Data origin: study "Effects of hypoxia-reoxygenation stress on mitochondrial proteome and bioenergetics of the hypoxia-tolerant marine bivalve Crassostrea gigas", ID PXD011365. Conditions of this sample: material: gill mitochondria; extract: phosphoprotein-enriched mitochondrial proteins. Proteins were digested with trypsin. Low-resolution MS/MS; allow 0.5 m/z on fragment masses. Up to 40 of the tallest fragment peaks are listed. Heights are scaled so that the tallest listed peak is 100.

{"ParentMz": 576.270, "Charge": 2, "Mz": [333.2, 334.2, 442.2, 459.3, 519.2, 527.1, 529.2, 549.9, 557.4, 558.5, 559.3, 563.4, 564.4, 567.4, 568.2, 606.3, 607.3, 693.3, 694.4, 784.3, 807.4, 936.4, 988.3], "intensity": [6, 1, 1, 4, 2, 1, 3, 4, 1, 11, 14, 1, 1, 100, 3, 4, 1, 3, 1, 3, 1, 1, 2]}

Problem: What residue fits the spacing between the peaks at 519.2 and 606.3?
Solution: For a gap of 87.1, the match is serine (S), with residue mass 87.0.

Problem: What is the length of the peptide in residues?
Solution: The peptide is 10 residues long.

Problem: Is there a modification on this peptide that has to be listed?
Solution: None.

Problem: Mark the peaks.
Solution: 333.2 y2 +WK; 519.2 y4 +SV; 606.3 y5 +S; 693.3 y6 +S; 459.3 b4; 529.2 b5-NH3; 567.4 precursor-H2O 2+; 607.3 y5 13C; 694.4 y6 13C

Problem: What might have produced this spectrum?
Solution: QSENSSSVWK (0.99)

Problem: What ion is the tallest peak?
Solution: m/z 567.4 = precursor-H2O 2+; the whole peptide after loss of water.